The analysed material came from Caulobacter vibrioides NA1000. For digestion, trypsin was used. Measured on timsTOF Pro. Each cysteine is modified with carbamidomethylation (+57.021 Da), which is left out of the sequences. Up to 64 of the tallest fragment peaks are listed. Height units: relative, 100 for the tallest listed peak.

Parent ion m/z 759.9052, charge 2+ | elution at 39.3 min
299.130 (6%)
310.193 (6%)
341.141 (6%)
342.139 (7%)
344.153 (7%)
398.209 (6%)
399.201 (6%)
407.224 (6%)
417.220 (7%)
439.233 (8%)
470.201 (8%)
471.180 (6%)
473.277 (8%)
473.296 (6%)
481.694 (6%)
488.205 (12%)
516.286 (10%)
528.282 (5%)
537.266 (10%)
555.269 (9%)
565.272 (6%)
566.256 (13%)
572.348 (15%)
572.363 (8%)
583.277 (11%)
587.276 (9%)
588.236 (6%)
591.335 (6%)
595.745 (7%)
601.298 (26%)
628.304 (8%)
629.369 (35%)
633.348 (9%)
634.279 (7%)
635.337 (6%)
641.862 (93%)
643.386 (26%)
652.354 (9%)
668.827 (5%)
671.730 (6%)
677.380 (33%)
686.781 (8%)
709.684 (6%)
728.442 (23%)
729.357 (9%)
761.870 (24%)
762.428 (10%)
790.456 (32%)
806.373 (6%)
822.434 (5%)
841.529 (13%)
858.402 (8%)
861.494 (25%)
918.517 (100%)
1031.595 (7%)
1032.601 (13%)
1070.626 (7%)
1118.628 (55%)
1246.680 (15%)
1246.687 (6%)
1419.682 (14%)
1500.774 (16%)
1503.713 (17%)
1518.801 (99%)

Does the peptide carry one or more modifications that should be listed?
No, none.

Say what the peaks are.
344.153: SAGQ internal
470.201: b6-H2O
471.180: b6-NH3
473.277: y4
488.205: b6
572.348: y5
583.277: b7-H2O
601.298: b7
643.386: y6
652.354: y13^2+
729.357: b9
790.456: y7
858.402: b10-H2O
861.494: y8
918.517: y9
1031.595: y10
1118.628: y11
1246.687: y12
1518.801: precursor

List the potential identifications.
1) GSAGQSLGAFAVQGLR [near certain]

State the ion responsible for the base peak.
The identity of the m/z 918.517 peak is y9: the last 9 residues (GAFAVQGLR), charge 1+.

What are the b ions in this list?
b6, b7 and b9.